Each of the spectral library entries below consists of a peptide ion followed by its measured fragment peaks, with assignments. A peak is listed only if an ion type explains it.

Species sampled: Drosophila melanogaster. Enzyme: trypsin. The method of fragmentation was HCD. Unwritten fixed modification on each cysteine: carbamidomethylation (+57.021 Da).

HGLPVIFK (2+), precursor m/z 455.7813
101.108	3	imm(K)
110.072	100	imm(H)
120.082	84	imm(F)
129.103	54	y1-H2O
130.087	40	y1-NH3
147.113	62	y1
167.093	6	a2
169.134	9	PV-CO internal
195.089	52	b2
197.129	16	PV internal
203.117	3	b4++
211.145	2	LP internal
268.167	6	GLP internal
276.172	13	y2-H2O
277.156	3	y2-NH3
280.178	3	a3
290.162	37	b3-H2O
294.182	74	y2
308.173	69	b3
310.214	17	LPV internal
367.235	13	GLPV internal
405.226	8	b4
407.267	15	y3
423.298	3	LPVI internal
447.272	2	precursor-NH3++
476.300	15	a5
486.284	2	b5-H2O
504.295	91	b5
589.384	28	a6
599.371	3	b6-H2O
603.389	25	y5
617.380	62	b6
716.474	7	y6
736.454	8	a7
764.449	9	b7
773.495	30	y7
ID confidence: 0.99

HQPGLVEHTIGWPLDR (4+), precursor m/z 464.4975
110.072	53	imm(H)
158.093	6	y1-NH3
159.092	83	imm(W)
175.120	52	y1
183.150	23	PL-CO internal
187.145	7	TI-CO internal
211.145	11	PL internal
215.140	7	TI internal
248.115	6	b2-H2O
249.099	27	b2-NH3
250.646	32	y4++
266.126	58	b2
290.146	25	y2
403.231	51	y3
420.202	7	b4
500.286	100	y4
585.308	9	b11++
633.338	6	PGLVEH internal
761.397	7	b7
ID confidence: 0.99

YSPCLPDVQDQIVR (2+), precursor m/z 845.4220
133.044	4	imm(C(cam))
136.077	5	imm(Y)
175.120	4	y1
213.088	1	PD internal
223.109	5	a2
230.097	10	PC-CO internal
246.128	4	CL-CO internal
251.104	2	b2
258.092	44	PC internal
274.123	2	CL internal
274.189	2	y2
327.113	1	SPC-H2O internal
330.146	1	b3-H2O
345.124	3	SPC internal
371.176	26	PCL internal
458.209	3	SPCL internal
508.190	3	b4
515.332	9	y4
535.288	3	y9++
555.245	1	PDVQD internal
583.257	1	PCLPD internal
591.829	1	y10++
593.278	3	a5
603.260	2	b5-H2O
621.273	2	b5
630.359	2	y5
720.372	7	y12++
758.418	6	y6
857.489	12	y7
972.515	5	y8
1052.549	2	y9-NH3
1069.568	100	y9
1182.653	16	y10
1342.681	4	y11
1439.736	3	y12
ID confidence: 0.99

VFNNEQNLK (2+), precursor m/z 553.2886
102.056	13	imm(E)
120.082	100	imm(F)
129.103	59	y1-H2O
130.087	11	y1-NH3
147.113	23	y1
219.150	56	a2
247.145	13	b2
374.242	7	y3
502.301	10	y4
613.333	5	y5-H2O
631.345	9	y5
728.362	4	y6-NH3
745.386	21	y6
842.404	17	y7-NH3
859.430	59	y7
989.480	5	y8-NH3
1006.502	15	y8
ID confidence: 0.99